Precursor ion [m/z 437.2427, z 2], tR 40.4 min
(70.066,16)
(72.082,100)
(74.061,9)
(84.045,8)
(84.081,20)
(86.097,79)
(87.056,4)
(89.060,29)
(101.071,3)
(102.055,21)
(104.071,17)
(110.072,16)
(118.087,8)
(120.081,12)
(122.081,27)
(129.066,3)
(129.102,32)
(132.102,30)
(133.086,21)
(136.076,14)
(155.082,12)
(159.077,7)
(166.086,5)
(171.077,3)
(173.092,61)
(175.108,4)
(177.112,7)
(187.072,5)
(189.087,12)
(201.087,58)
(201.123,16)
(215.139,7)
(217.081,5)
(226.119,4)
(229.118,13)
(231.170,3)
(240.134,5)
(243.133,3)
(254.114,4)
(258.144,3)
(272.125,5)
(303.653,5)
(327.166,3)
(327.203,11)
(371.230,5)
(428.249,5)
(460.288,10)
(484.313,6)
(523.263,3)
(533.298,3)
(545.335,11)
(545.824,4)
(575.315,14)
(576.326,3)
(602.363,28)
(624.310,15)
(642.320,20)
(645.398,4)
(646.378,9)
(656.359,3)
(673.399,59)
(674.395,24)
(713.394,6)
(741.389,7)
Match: AEAGGSRLL - fairly high
Modified residues: none
Molecular formula: C36H64N12O13
Explained intensity: 37%
Bonds covered: 4 of 8
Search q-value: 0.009
Protein: Germinal-center associated nuclear protein (MCM3AP, O60318)
Location: 1639-1647
Measured neutral mass: 872.471 Da
Fragment annotation:
| m/z | ion |
|---|---|
| 84.05 | E-H2O immonium |
| 86.10 | L/I immonium |
| 102.06 | E immonium |
| 132.10 | y1 |
| 173.09 | a2 |
| 201.09 | b2 |
| 254.11 | b3-H2O |
| 272.13 | b3 |
| 545.34 | y5 |
| 602.36 | y6 |
| 673.40 | y7 |

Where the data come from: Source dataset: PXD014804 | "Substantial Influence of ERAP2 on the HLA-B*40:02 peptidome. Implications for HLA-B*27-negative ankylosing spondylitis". The biological material was derived from Homo sapiens. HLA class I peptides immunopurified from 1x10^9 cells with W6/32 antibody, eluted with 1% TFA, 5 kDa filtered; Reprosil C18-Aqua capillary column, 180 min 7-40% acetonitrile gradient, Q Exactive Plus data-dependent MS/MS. These are peptides measured without any protease digest. MS/MS fragmentation: HCD.